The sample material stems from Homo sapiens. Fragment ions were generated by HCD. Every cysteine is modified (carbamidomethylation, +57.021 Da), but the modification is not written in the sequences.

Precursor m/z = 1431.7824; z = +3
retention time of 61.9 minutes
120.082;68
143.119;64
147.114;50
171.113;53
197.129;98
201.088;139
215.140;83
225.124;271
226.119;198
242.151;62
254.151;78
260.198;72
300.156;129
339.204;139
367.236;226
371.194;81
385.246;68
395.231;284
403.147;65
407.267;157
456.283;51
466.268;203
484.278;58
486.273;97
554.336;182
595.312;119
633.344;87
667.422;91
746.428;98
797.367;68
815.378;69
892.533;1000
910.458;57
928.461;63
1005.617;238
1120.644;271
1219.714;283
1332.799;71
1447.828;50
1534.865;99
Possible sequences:
1) NLHAQKCIDWNRNVLKRELGLAESDIVDIPQLFFLK, probability 90%
Modifications: only the fixed ones
Formula: C194H310N54O54S
Matched intensity: 68%
Protein's organism: Homo sapiens
Stretches of unproven order: N1-E23, P30-Q31
Matched peaks:
120.082;68 = imm F
143.119;64 = int(LG-CO)
147.114;50 = y1
171.113;53 = int(LG)
197.129;98 = ?
201.088;139 = int(AE)
215.140;83 = ?
225.124;271 = ?
226.119;198 = int(PQ)
242.151;62 = int(QL)
254.151;78 = ?
260.198;72 = y2
300.156;129 = int(ELG)
339.204;139 = int(IPQ)
367.236;226 = ?
371.194;81 = int(GLAE)
385.246;68 = ?
395.231;284 = ?
403.147;65 = int(AESD)
407.267;157 = y3
456.283;51 = ?
466.268;203 = ?
484.278;58 = ?
486.273;97 = int(PQLF)
554.336;182 = y4
595.312;119 = ?
633.344;87 = int(PQLFF)
667.422;91 = y5
746.428;98 = int(PQLFFL)
797.367;68 = ?
815.378;69 = ?
892.533;1000 = y7
910.458;57 = ?
928.461;63 = ?
1005.617;238 = y8
1120.644;271 = y9
1219.714;283 = y10
1332.799;71 = y11
1447.828;50 = y12
1534.865;99 = y13